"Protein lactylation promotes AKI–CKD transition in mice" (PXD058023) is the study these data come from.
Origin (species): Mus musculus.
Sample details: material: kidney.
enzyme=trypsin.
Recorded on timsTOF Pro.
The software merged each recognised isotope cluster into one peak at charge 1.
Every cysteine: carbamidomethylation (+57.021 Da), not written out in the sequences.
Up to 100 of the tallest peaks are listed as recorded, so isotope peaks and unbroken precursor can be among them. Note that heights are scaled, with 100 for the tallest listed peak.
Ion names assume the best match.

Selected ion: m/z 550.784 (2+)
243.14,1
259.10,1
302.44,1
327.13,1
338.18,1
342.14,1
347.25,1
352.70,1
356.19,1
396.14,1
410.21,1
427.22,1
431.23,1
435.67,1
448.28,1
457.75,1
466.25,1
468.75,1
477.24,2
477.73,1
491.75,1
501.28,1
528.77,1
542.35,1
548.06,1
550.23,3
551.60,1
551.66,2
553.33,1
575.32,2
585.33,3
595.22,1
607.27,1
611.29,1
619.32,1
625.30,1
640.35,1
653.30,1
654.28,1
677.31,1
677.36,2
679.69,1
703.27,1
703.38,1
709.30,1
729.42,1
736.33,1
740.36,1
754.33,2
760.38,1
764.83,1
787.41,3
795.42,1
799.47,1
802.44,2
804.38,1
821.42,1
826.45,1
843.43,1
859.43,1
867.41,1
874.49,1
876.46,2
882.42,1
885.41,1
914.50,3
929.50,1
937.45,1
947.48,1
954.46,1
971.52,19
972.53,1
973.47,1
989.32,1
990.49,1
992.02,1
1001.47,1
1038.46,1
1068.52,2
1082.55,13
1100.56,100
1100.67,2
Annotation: 448.28 y4 | 585.33 y5 +H | 799.47 y6 +K[hydroxyisobutyryl] | 914.50 y7 +D | 457.75 y7²⁺ | 971.52 y8 +G | 653.30 b5 | 754.33 b6 +T | 867.41 b7 +L | 954.46 b8 +S | 477.73 b8²⁺ | 736.33 b6-H2O | 625.30 a5 | 1100.56 precursor
Best match: EGDK[hydroxyisobutyryl]HTLSK (strong)
Theoretical neutral mass: 1099.5510 Da | Explained intensity: 65% | Protein's organism: Mus musculus | Precursor neutral mass: 1099.553 Da | Order not shown by the fragments: none